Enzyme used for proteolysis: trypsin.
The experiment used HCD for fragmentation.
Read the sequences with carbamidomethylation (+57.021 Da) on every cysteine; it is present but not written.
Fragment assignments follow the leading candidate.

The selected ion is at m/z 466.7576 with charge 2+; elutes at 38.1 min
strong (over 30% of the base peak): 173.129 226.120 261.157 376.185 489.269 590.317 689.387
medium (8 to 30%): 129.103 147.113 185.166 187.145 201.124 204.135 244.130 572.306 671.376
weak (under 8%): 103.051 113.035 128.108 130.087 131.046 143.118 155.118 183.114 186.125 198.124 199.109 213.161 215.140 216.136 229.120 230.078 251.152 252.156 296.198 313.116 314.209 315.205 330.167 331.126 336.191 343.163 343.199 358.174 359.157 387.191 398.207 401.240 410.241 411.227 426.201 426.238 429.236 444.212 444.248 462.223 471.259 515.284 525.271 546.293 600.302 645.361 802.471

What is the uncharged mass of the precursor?
By the relation M = (m/z − 1.00728) × 2, M is 931.501 Da.

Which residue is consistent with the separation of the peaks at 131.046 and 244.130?
Delta = 113.084; match: leucine or isoleucine (L/I) (residue mass 113.084).

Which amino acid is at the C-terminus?
K (lysine).

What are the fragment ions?
a1 = 103.051, y1-H2O = 129.103, y1-NH3 = 130.087, b1 = 131.046, y1 = 147.113, VT-CO internal = 173.129, VT-H2O internal = 183.114, IV-CO internal = 185.166, y2-H2O = 186.125, TL-CO internal = 187.145, VT internal = 201.124, y2 = 204.135, IV internal = 213.161, TL internal = 215.140, a2 = 216.136, b2-H2O = 226.120, LD internal = 229.120, DGG internal = 230.078, b2 = 244.130, y3 = 261.157, IVT-H2O internal = 296.198, IVT internal = 314.209, a3 = 315.205, TLD internal = 330.167, y7-H2O^2+ = 336.191, LDGG internal = 343.163, b3 = 343.199, y4-H2O = 358.174, y4-NH3 = 359.157, y4 = 376.185, TLDG internal = 387.191, b4-H2O = 426.238, VTLD internal = 429.236, b4 = 444.248, y5-H2O = 471.259, y5 = 489.269, y6-H2O = 572.306, y6 = 590.317, y7-H2O = 671.376, y7 = 689.387, y8 = 802.471

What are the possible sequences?
(carb)-SIVTLDGGK (confidence 0.99)